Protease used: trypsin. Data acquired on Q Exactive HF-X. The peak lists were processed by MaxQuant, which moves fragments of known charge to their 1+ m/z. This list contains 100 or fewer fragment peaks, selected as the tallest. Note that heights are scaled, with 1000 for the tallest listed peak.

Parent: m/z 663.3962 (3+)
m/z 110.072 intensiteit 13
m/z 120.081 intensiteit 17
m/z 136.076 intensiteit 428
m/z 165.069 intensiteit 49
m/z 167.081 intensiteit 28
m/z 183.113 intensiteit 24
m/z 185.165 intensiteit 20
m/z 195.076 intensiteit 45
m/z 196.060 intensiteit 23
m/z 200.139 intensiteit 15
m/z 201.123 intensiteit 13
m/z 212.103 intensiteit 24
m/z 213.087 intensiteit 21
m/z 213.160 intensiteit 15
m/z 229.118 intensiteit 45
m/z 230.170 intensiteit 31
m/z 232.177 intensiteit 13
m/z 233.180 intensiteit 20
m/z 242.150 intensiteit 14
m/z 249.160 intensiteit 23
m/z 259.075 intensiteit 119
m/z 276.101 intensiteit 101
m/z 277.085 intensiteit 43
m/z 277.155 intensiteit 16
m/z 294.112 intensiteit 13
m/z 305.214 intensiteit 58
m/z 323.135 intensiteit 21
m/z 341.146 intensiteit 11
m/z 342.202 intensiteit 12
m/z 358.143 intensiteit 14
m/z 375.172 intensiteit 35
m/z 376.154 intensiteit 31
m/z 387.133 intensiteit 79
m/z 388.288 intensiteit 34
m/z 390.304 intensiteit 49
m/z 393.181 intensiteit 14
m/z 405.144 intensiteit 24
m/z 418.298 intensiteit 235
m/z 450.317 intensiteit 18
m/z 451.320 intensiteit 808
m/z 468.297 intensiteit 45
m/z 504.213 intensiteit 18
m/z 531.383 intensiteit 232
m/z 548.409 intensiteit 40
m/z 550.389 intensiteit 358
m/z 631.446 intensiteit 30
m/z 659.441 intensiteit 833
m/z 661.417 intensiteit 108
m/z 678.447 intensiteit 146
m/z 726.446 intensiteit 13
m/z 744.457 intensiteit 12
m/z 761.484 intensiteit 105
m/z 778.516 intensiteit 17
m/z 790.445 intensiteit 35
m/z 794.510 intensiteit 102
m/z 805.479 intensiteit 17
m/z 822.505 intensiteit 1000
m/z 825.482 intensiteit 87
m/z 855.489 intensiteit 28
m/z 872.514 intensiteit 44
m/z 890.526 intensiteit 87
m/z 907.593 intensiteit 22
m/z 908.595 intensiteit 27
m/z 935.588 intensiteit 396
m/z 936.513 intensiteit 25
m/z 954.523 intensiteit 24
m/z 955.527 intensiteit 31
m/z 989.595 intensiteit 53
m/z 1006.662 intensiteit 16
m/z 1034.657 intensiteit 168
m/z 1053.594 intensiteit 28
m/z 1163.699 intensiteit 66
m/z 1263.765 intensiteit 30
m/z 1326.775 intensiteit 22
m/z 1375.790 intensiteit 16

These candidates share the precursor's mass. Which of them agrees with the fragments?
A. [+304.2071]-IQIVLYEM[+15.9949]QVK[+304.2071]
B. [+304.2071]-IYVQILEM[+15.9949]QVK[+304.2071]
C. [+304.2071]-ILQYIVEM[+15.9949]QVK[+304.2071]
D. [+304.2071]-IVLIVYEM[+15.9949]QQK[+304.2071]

C, sequence [+304.2071]-ILQYIVEM[+15.9949]QVK[+304.2071]. Count of matched b and y ions: 9 for A, 8 for B, 13 for C and 2 for D.

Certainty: almost certain, 99%
What each peak is: 136.076 imm Y, 185.165 int IV-CO, 201.123 int VE-CO, 213.160 int IV, 229.118 int VE, 242.150 int LQ, 249.160 int YI-CO, 259.075 int EM[+15.9949]-H2O, 276.101 int M[+15.9949]Q, 277.085 int EM[+15.9949], 277.155 int YI, 305.214 cleaved tag, 342.202 int IVE, 358.143 int VEM[+15.9949]-H2O, 375.172 int M[+15.9949]QV, 376.154 int VEM[+15.9949], 387.133 int EM[+15.9949]Q-H2O, 390.304 a1, 405.144 int EM[+15.9949]Q, 418.298 b1, 451.320 y1, 504.213 int VEM[+15.9949]Q, 531.383 b2, 550.389 y2, 631.446 a3, 659.441 b3, 661.417 y3-NH3, 678.447 y3, 761.484 y4-CH4SO, 794.510 a4, 805.479 b4-NH3, 822.505 b4, 825.482 y4, 890.526 y5-CH4SO, 907.593 a5, 935.588 b5, 936.513 y5-H2O, 954.523 y5, 989.595 y6-CH4SO, 1006.662 a6, 1034.657 b6, 1053.594 y6, 1163.699 b7